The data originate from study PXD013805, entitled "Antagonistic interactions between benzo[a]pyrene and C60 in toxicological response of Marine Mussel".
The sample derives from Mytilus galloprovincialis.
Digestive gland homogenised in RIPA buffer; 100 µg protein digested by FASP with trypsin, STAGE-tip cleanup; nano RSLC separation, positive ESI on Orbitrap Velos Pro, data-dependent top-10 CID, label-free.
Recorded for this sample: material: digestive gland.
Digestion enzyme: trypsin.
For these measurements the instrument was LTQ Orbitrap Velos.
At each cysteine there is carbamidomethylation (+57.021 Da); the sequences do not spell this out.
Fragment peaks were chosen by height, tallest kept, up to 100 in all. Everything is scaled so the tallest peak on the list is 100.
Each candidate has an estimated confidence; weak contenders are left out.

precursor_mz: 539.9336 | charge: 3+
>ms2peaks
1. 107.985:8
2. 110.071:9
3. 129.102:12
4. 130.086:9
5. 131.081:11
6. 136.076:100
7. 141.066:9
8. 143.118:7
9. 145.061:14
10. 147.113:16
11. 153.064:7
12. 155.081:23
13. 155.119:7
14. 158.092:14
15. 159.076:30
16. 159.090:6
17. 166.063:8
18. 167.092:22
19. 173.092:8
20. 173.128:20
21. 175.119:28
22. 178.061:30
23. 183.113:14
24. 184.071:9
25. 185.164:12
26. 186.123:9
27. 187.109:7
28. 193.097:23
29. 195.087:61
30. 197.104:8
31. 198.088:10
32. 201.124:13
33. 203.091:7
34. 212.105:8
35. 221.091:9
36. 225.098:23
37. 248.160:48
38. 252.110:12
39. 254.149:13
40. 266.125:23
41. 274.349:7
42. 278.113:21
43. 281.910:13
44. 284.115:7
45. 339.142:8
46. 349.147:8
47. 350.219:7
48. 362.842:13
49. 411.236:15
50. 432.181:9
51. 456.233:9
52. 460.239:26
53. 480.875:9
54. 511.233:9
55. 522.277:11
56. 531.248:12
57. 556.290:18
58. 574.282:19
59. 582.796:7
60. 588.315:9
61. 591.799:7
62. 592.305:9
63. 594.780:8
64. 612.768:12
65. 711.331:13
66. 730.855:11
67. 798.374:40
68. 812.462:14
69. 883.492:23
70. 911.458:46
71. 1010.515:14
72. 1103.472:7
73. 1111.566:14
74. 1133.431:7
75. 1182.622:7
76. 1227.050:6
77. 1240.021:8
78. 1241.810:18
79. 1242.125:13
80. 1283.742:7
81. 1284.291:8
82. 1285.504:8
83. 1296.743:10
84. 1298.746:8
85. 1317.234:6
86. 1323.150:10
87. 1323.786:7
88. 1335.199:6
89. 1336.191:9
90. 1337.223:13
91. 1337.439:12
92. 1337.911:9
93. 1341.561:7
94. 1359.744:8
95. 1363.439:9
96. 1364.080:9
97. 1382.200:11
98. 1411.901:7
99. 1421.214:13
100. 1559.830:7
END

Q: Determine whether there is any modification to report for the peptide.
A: No modifications to list.

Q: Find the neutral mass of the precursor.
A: Taking the proton mass 1.00728 off the m/z and then multiplying by 3 gives 1616.779 Da.

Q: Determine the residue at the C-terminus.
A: Lysine [K].

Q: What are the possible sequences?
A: ASGGYATVISHNPDTK (99%)

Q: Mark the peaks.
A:
imm(H)	110.071
y1-18	129.102
y1-17	130.086
a2	131.081
imm(Y)	136.076
b2-18	141.066
y1	147.113
b2	159.076
y3-18^2	173.092
b3-18	198.088
y2	248.160
int. GGY	278.113
int. SHN	339.142
int. GGYA	349.147
y8^2	456.233
y4	460.239
y10^2	556.290
y5	574.282
y11-18^2	582.796
y11^2	591.799
y11^2 isotope	592.305
y6	711.331
y7	798.374
y8	911.458
y9	1010.515
y10	1111.566
y11	1182.622

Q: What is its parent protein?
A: Large ribosomal subunit protein uL2 (MGAL_10B002447, A0A8B6C5C7), residues 129 to 144.

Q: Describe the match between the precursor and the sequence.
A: Against the calculated m/z of 539.9338, the error is -0.3 ppm.

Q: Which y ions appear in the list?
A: y1, y2, y4, y5, y6, y7, y8, y9, y10 and y11.

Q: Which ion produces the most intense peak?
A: The identity of the m/z 136.076 peak is imm(Y): the immonium ion of tyrosine.